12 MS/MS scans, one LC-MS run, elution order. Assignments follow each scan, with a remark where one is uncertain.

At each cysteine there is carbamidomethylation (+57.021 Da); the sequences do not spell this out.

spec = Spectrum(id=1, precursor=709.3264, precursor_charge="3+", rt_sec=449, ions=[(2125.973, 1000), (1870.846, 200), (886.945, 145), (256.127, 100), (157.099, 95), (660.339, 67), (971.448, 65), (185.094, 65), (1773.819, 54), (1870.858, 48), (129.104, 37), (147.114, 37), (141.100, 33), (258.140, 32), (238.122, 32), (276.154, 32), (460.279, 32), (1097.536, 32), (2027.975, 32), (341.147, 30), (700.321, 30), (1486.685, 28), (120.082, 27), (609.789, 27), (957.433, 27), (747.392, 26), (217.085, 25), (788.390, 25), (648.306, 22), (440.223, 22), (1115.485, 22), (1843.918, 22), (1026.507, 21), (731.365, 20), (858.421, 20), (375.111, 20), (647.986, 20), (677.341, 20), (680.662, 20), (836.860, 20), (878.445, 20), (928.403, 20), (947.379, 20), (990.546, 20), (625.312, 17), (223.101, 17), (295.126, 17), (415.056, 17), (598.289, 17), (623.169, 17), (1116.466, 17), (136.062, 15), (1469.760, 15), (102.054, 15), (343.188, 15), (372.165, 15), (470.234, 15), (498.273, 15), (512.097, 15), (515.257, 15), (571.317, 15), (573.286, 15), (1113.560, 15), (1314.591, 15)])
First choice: SPAPTADSTERS(+79.97)VASEALEK - 0.40 or SPAPTADS(+79.97)TERSVASEALEK - 0.35 or SPAPTADST(+79.97)ERSVASEALEK - 0.10 or SPAPT(+79.97)ADSTERSVASEALEK - 0.10
Localization is not certain.
Fragment assignments, assuming the first:
- 147.114: y1
- 276.154: y2
- 460.279: y4
- 747.392: y7
- 700.321: y12++
- 1486.685: y13
- 836.860: y15++
- 1773.819: y16
- 1870.846: y17
- 971.448: y18++
- 185.094: b2
- 256.127: b3
- 957.433: b10
- 129.104: y1-H2O
- 258.140: y2-H2O
- 571.317: y5-H2O
- 886.945: y17-H3PO4++
- 1843.918: y18-H3PO4
- 238.122: b3-H2O
- 157.099: a2
- 2125.973: precursor

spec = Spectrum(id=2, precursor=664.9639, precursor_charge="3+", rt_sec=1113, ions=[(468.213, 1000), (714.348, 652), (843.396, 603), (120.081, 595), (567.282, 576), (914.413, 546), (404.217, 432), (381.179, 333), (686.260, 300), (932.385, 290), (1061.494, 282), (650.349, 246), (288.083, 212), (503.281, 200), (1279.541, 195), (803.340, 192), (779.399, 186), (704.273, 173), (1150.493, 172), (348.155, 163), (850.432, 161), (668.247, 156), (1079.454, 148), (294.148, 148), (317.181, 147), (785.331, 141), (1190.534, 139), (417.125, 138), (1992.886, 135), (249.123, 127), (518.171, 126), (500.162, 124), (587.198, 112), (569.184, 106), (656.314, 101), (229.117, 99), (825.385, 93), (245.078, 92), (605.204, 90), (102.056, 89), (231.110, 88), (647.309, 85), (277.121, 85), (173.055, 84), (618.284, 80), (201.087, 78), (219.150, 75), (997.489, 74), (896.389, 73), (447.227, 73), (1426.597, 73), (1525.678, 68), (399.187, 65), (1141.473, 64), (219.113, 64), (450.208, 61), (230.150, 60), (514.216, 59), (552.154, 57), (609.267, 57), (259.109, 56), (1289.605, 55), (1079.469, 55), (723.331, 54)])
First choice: DGDETSVVEFAEFVSSM(+15.99)K - 0.99
Calculated mass: 1991.8670 Da
Backbone bonds with an ion: 15 of 17
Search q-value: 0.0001
Fragment assignments:
- 294.148: y2
- 381.179: y3
- 468.213: y4
- 567.282: y5
- 714.348: y6
- 843.396: y7
- 1061.494: y9
- 1190.534: y10
- 1289.605: y11
- 173.055: b2
- 288.083: b3
- 417.125: b4
- 518.171: b5
- 605.204: b6
- 704.273: b7
- 803.340: b8
- 932.385: b9
- 1079.454: b10
- 1150.493: b11
- 1279.541: b12
- 1426.597: b13
- 1525.678: b14
- 230.150: y2-CH4SO
- 277.121: y2-NH3
- 317.181: y3-CH4SO
- 404.217: y4-CH4SO
- 503.281: y5-CH4SO
- 650.349: y6-CH4SO
- 825.385: y7-H2O
- 850.432: y8-CH4SO
- 500.162: b5-H2O
- 587.198: b6-H2O
- 686.260: b7-H2O
- 785.331: b8-H2O
- 201.087: int(AE)
- 219.113: int(FA)
- 229.117: int(VE)
- 245.078: int(DE)
- 348.155: int(EFA)
- 102.056: E immonium
- 120.081: F immonium

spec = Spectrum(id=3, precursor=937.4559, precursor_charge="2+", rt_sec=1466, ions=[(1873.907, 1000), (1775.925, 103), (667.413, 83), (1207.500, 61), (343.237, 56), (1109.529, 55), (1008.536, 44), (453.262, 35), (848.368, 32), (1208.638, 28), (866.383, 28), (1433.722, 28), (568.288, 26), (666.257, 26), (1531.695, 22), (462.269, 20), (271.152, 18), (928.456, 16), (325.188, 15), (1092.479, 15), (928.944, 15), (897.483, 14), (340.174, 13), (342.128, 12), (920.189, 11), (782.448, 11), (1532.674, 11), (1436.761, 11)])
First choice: RNS(+79.97)IDSLPEDPVQPVK - 0.99
Calculated mass: 1872.8983 Da
Backbone bonds with an ion: 7 of 15
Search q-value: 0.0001
Fragment assignments:
- 343.237: y3
- 667.413: y6
- 782.448: y7
- 1008.536: y9
- 1208.638: y11
- 1436.761: y13
- 271.152: b2
- 666.257: b5
- 866.383: b7
- 1092.479: b9
- 1207.500: b10
- 1531.695: b13
- 340.174: b3-H3PO4
- 453.262: b4-H3PO4
- 568.288: b5-H3PO4
- 848.368: b7-H2O
- 1109.529: b10-H3PO4
- 1433.722: b13-H3PO4
- 928.456: precursor-H2O++
- 928.944: precursor-NH3++
- 1873.907: precursor
- 325.188: int(PVQ)
- 342.128: int(PED)

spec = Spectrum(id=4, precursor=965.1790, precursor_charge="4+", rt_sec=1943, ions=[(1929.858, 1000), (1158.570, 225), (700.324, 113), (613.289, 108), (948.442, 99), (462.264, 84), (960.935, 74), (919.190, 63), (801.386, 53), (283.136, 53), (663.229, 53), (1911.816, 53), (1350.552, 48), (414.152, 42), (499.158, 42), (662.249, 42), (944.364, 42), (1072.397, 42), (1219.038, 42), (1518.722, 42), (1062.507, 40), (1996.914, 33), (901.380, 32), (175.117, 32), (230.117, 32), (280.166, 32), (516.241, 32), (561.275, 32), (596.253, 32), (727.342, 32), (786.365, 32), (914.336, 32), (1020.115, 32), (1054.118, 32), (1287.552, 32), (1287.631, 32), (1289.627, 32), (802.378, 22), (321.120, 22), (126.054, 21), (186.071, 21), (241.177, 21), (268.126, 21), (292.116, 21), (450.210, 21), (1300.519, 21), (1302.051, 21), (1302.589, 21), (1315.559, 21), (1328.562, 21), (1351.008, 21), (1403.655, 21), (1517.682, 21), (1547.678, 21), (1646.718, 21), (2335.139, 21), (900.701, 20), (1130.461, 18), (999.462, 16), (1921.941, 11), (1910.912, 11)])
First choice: (+42.01)-M(+15.99)DHGYPANQGPTPAHNDIHTQDDEPLFTSPPEDR - 0.90
Calculated mass: 3856.6660 Da
Backbone bonds with an ion: 13 of 33
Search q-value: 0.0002
Fragment assignments:
- 175.117: y1
- 516.241: y4
- 613.289: y5
- 700.324: y6
- 801.386: y7
- 948.442: y8
- 1158.570: y10
- 1287.631: y11
- 1517.682: y13
- 1996.914: y17
- 499.158: b4
- 944.364: b8
- 1072.397: b9
- 1350.552: b24++
- 900.701: b24+++
- 414.152: a3
- 960.935: precursor-NH3++++

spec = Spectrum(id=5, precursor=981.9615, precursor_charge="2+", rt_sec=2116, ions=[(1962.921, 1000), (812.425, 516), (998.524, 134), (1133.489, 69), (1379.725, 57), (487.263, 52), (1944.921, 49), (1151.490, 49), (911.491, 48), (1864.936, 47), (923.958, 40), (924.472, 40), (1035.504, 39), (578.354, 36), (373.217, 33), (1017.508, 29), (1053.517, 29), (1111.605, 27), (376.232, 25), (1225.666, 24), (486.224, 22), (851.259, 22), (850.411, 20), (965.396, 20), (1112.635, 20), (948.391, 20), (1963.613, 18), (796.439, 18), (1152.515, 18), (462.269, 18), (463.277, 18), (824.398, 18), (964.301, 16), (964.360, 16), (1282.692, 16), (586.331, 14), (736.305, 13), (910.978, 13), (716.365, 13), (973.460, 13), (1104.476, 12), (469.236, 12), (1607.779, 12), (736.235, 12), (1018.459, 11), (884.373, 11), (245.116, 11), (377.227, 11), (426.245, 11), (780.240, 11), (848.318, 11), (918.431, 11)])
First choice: VSETS(+79.97)PGNLSVPEVNPTR - 0.70 or VSET(+79.97)SPGNLSVPEVNPTR - 0.25
Localization is not certain.
Fragment assignments, assuming the first:
- 373.217: y3
- 487.263: y4
- 586.331: y5
- 812.425: y7
- 911.491: y8
- 998.524: y9
- 1111.605: y10
- 1225.666: y11
- 1282.692: y12
- 1379.725: y13
- 824.398: y15++
- 965.396: b9
- 1151.490: b11
- 486.224: b5-H3PO4
- 1053.517: b11-H3PO4
- 1133.489: b11-H2O
- 973.460: precursor-NH3++
- 1962.921: precursor

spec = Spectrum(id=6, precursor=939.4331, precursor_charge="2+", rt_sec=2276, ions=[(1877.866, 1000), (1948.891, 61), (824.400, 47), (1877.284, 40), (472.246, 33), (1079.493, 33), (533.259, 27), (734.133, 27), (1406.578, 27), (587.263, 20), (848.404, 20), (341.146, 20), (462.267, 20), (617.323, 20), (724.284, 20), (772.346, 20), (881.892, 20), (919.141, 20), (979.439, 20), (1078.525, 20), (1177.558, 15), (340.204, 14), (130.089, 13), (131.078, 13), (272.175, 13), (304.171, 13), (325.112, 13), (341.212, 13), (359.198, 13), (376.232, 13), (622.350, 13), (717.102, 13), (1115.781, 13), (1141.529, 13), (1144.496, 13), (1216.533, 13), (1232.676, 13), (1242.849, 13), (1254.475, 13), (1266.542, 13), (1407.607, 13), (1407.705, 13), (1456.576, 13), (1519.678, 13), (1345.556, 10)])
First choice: DDKIDNVESSLEDEAAK - 0.90
Calculated mass: 1876.8538 Da
Backbone bonds with an ion: 5 of 16
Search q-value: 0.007
Fragment assignments:
- 533.259: y5
- 1177.558: y11
- 824.400: y15++
- 472.246: b4
- 587.263: b5
- 341.146: b3-H2O
- 1877.866: precursor

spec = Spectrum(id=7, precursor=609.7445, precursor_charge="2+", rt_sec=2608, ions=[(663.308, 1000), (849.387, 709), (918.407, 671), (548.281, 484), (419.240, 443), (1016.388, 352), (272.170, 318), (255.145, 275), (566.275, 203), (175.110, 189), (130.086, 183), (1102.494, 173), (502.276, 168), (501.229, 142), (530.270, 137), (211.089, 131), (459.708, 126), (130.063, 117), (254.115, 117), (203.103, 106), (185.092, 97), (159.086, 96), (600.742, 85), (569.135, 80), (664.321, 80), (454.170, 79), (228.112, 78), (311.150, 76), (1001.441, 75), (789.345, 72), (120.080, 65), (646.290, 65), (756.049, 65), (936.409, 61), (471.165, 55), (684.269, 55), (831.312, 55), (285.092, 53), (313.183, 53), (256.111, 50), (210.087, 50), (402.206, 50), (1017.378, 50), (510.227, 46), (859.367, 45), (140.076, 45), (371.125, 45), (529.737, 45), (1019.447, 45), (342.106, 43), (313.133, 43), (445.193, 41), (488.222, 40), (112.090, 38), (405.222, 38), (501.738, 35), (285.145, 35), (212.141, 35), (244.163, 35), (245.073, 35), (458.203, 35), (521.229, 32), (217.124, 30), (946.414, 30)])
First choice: TTS(+79.97)WDEFPR - 0.99
Calculated mass: 1217.4754 Da
Backbone bonds with an ion: 6 of 8
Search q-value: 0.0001
Fragment assignments:
- 272.170: y2
- 419.240: y3
- 548.281: y4
- 663.308: y5
- 849.387: y6
- 1016.388: y7
- 203.103: b2
- 255.145: y2-NH3
- 402.206: y3-NH3
- 530.270: y4-H2O
- 646.290: y5-NH3
- 918.407: y7-H3PO4
- 459.708: y7-H3PO4++
- 1019.447: y8-H3PO4
- 510.227: y8-H3PO4++
- 185.092: b2-H2O
- 458.203: b4-H3PO4
- 175.110: a2
- 342.106: a3
- 600.742: precursor-H2O++
- 120.080: F immonium

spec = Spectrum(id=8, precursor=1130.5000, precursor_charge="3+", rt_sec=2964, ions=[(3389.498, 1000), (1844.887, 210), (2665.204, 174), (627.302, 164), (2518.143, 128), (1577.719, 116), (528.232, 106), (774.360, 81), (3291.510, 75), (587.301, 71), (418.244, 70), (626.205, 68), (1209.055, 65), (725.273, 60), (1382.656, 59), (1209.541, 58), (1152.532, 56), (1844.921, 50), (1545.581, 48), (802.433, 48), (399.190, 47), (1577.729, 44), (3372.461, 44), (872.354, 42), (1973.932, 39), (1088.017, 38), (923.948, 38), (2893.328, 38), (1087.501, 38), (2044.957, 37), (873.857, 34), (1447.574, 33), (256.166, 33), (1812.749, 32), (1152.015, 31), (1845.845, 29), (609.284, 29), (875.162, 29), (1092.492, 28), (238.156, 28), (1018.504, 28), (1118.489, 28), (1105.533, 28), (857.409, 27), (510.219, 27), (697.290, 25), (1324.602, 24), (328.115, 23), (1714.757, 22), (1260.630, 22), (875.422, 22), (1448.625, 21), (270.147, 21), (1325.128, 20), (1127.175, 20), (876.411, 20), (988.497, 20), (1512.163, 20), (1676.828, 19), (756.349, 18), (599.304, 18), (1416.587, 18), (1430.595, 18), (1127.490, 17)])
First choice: S(+79.97)LSEEVFTNEEAEPAVGTENASTDSKPDEVK - 0.60 or SLS(+79.97)EEVFTNEEAEPAVGTENASTDSKPDEVK - 0.35
Localization is not certain.
Fragment assignments, assuming the first:
- 587.301: y5
- 802.433: y7
- 1018.504: y9
- 1105.533: y10
- 1577.729: y15
- 1676.828: y16
- 1844.887: y18
- 1973.932: y19
- 2044.957: y20
- 1087.501: y21++
- 1152.015: y22++
- 1209.055: y23++
- 2518.143: y24
- 2665.204: y25
- 1382.656: y26++
- 2893.328: y27
- 626.205: b5
- 725.273: b6
- 872.354: b7
- 1545.581: b13
- 1812.749: b16
- 1324.602: y25-NH3++
- 270.147: b3-H3PO4
- 399.190: b4-H3PO4
- 528.232: b5-H3PO4
- 627.302: b6-H3PO4
- 774.360: b7-H3PO4
- 875.422: b8-H3PO4
- 1118.489: b10-H3PO4
- 1714.757: b16-H3PO4

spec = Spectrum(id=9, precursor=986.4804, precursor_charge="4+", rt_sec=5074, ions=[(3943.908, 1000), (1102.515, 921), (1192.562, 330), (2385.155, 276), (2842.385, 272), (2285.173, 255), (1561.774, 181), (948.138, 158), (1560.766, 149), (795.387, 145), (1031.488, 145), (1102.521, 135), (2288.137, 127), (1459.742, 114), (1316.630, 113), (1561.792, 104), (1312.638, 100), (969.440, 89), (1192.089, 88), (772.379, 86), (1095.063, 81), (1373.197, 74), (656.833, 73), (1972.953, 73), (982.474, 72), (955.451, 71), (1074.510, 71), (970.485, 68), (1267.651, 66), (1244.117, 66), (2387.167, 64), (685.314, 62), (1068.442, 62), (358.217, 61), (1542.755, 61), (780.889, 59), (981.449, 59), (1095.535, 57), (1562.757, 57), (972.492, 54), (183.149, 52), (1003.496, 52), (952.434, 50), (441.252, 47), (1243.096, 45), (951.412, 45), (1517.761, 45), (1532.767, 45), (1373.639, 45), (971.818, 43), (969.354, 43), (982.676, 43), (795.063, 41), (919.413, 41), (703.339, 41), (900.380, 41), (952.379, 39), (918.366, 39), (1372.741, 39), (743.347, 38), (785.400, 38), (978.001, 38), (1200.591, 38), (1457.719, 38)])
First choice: FPGRDEESLAPIFTPPQSVTRPSPPGNGGIAGSFHS(+79.97)R - 0.35 or FPGRDEESLAPIFTPPQSVTRPSPPGNGGIAGS(+79.97)FHSR - 0.25 or other - 0.40
Localization is not certain.
Fragment assignments, assuming the first:
- 1068.442: y10
- 1192.089: y23++
- 795.063: y23+++
- 1031.488: b9
- 1102.515: b10
- 1312.638: b12
- 656.833: b12++
- 1459.742: b13
- 1560.766: b14
- 780.889: b14++
- 743.347: y7-H3PO4
- 970.485: y10-H3PO4
- 2285.173: y23-H3PO4
- 900.380: b8-H2O
- 1542.755: b14-H2O
- 772.379: b14-NH3++
- 1457.719: b28-H2O++
- 1561.774: b14 13C

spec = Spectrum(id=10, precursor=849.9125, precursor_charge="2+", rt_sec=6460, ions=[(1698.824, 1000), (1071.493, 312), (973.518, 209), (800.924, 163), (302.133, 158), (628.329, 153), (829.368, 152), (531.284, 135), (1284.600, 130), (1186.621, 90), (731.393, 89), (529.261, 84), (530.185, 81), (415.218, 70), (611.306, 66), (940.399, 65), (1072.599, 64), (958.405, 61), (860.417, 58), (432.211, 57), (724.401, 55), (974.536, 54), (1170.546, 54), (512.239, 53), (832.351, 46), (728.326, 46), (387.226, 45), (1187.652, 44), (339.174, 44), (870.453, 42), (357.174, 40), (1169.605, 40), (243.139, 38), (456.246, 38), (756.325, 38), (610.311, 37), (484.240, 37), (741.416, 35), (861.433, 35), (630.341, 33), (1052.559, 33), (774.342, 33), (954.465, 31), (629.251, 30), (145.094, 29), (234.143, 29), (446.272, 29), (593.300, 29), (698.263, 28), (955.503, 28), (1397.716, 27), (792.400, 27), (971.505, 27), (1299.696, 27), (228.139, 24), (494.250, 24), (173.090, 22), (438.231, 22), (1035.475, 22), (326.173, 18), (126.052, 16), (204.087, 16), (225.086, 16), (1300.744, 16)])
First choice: TAELNVLETVVS(+79.97)ESK - 0.75 or TAELNVLETVVSES(+79.97)K - 0.25
Localization is not certain.
Fragment assignments, assuming the first:
- 234.143: y2
- 530.185: y4
- 629.251: y5
- 728.326: y6
- 829.368: y7
- 958.405: y8
- 1071.493: y9
- 1170.546: y10
- 1284.600: y11
- 173.090: b2
- 302.133: b3
- 415.218: b4
- 529.261: b5
- 628.329: b6
- 741.416: b7
- 870.453: b8
- 971.505: b9
- 432.211: y4-H3PO4
- 531.284: y5-H3PO4
- 630.341: y6-H3PO4
- 731.393: y7-H3PO4
- 940.399: y8-H2O
- 973.518: y9-H3PO4
- 1072.599: y10-H3PO4
- 1186.621: y11-H3PO4
- 1299.696: y12-H3PO4
- 512.239: b5-NH3
- 610.311: b6-H2O
- 611.306: b6-NH3
- 954.465: b9-NH3
- 1052.559: b10-H2O
- 387.226: a4
- 800.924: precursor-H3PO4++
- 1698.824: precursor
- 357.174: int(ELN)
- 456.246: int(ELNV)

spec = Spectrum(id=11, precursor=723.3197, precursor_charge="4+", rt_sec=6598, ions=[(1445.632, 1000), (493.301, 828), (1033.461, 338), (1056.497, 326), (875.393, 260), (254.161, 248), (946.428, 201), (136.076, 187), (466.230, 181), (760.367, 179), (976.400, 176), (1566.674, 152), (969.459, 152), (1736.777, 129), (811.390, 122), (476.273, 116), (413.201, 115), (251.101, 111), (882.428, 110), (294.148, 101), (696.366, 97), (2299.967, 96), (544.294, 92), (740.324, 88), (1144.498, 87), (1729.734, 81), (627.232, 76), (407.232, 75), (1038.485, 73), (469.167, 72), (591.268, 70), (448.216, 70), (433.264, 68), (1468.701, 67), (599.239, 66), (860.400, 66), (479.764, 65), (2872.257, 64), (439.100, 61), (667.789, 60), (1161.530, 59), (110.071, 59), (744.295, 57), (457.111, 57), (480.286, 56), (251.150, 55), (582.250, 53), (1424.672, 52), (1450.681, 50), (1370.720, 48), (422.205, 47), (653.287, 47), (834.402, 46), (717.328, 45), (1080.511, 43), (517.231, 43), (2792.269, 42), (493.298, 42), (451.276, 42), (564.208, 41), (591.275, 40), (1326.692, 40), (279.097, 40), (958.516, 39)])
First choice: RPRT(+79.97)PPSTT(+79.97)PTVDYQSADSEHLM(+15.99)K - 0.50 or RPRT(+79.97)PPS(+79.97)TTPTVDYQSADSEHLM(+15.99)K - 0.25 or RPRT(+79.97)PPST(+79.97)TPTVDYQSADSEHLM(+15.99)K - 0.20
Localization is not certain.
Fragment assignments, assuming the first:
- 294.148: y2
- 407.232: y3
- 544.294: y4
- 760.367: y6
- 875.393: y7
- 946.428: y8
- 1033.461: y9
- 517.231: y9++
- 1161.530: y10
- 1736.777: y15
- 2299.967: y20
- 254.161: b2
- 591.275: b4
- 1566.674: b13
- 1729.734: b14
- 696.366: y6-CH4SO
- 811.390: y7-CH4SO
- 882.428: y8-CH4SO
- 969.459: y9-CH4SO
- 1144.498: y10-NH3
- 493.298: b4-H3PO4
- 1056.497: b9-H3PO4
- 667.789: b11-H2O++
- 1468.701: b13-H3PO4
- 1445.632: precursor++
- 413.201: int(PTVD)
- 469.167: int(DSEH)
- 564.208: int(PPSTT(+79.97))
- 110.071: H immonium
- 136.076: Y immonium

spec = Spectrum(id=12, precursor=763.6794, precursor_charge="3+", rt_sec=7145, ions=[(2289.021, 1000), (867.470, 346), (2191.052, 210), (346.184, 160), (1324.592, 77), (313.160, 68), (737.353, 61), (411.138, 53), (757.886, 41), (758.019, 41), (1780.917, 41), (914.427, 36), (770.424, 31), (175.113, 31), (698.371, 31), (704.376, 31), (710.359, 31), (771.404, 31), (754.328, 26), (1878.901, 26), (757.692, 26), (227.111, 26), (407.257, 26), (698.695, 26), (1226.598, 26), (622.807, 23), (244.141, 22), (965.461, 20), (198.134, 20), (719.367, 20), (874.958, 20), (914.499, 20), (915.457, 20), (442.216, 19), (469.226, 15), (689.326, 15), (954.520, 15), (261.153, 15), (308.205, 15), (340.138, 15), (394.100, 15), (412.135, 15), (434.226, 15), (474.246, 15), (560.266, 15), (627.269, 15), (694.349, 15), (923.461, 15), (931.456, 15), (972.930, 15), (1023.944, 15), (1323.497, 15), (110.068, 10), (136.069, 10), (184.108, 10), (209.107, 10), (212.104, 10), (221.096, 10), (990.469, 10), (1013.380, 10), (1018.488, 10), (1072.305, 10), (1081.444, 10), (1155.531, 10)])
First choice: SRS(+79.97)PFVSNGSRS(+79.97)PPLVDGNR - 0.55 or SRS(+79.97)PFVSNGS(+79.97)RSPPLVDGNR - 0.20 or SRS(+79.97)PFVS(+79.97)NGSRSPPLVDGNR - 0.10
Localization is not certain.
Fragment assignments, assuming the first:
- 346.184: y3
- 770.424: y7
- 867.470: y8
- 1878.901: y17
- 244.141: b2
- 411.138: b3
- 754.328: b6
- 719.367: y14-H3PO4++
- 1780.917: y17-H3PO4
- 227.111: b2-NH3
- 313.160: b3-H3PO4
- 1081.444: b10-H2O
- 1324.592: b12-H3PO4
- 2289.021: precursor

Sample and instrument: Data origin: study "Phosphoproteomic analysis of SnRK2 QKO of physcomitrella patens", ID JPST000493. Phosphopeptide analysis by LC-MS/MS on a TripleTOF 5600; identification with Mascot and label-free quantification with Skyline. The sample: organism: Physcomitrella patens. Enzyme used for proteolysis: trypsin. Spectrometer: TripleTOF 5600.